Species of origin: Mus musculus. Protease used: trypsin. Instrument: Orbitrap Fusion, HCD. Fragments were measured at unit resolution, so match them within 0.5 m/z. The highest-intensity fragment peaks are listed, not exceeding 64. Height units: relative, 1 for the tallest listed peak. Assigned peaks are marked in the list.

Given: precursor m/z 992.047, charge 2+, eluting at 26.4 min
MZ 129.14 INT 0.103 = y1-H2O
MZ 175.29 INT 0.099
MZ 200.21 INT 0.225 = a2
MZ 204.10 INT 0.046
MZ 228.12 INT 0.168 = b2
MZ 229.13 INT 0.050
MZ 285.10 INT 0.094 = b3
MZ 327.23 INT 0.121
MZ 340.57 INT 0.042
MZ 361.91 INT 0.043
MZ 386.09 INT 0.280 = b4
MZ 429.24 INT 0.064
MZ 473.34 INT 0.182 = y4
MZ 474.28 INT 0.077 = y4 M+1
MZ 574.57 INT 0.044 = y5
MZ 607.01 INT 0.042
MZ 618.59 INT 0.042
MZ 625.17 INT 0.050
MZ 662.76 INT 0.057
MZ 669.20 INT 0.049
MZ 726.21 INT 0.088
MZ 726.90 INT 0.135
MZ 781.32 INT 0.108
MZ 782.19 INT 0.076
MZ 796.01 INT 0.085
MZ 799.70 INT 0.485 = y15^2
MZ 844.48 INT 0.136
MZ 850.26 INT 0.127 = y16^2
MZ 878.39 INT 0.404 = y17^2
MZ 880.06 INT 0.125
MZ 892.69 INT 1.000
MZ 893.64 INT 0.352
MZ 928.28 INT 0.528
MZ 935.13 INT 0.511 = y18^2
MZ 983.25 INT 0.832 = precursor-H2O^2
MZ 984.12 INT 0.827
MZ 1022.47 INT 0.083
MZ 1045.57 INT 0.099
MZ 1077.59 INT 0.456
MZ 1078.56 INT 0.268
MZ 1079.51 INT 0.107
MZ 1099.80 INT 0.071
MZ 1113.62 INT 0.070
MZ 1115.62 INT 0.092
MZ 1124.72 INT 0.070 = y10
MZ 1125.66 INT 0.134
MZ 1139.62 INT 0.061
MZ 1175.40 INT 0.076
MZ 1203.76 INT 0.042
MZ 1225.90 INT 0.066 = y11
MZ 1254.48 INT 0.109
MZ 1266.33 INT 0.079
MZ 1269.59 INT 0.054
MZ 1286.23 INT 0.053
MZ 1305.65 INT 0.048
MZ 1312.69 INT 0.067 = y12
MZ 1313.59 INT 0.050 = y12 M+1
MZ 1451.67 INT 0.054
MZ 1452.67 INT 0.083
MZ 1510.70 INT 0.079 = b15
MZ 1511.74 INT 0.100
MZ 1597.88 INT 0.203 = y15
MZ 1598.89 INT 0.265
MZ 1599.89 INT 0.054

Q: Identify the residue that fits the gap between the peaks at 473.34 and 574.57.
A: Gap: 101.23 | Match: threonine (T) | Residue mass: 101.05

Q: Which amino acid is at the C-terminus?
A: K = lysine.

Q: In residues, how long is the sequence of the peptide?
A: Length: 19 residues.

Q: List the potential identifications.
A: NLGTPTSSTPRPSITPTKK
Certainty: 99%

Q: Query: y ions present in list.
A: y4, y5, y10, y11, y12, y15, y16, y17 and y18.

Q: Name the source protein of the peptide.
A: Phospholipid transfer protein C2CD2L (C2cd2l, Q80X80), residues 414 to 432; number of other genes with the same peptide: 1.